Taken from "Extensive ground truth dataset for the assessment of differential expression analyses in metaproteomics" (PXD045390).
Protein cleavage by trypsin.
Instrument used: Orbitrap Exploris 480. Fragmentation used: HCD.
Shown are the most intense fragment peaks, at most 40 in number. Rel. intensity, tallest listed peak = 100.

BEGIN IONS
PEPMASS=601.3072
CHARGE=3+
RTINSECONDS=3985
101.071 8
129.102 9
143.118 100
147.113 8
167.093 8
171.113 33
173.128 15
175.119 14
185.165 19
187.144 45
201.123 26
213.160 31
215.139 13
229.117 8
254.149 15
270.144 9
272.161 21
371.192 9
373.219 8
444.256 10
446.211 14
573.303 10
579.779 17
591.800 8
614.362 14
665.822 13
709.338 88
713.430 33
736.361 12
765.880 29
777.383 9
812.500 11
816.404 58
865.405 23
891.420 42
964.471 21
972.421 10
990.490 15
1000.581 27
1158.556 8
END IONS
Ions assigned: 175.119 [y1 +R], 444.256 [y4 +TPA], 573.303 [y5 +E], 736.361 [y6 +Y], 865.405 [y7 +E], 964.471 [y8 +V], 1158.556 [y9 +H[Carbamidomethyl]], 579.779 [y9++], 665.822 [y11++ +TA], 709.338 [y12++ +S], 765.880 [y13++ +I], 816.404 [y14++ +T], 171.113 [b2 +GI], 272.161 [b3 +T], 254.149 [b3-H2O], 143.118 [a2], 173.128 [internal IS-CO], 187.144 [internal IT-CO], 201.123 [internal IS], 215.139 [internal IT], 229.117 [internal VE], 270.144 [internal TPA]
Top candidate: GITISTAH[Carbamidomethyl]VEYETPAR
Confidence in the match: fairly confident, 90%
Mods: carbamidomethylation on H8; Chemical formula: C78H124N22O27; Share of listed intensity explained: 68%; Backbone bonds with an ion: 11 of 15; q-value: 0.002; Stretches of unproven order: G1-I2, T6-A7, T13-A15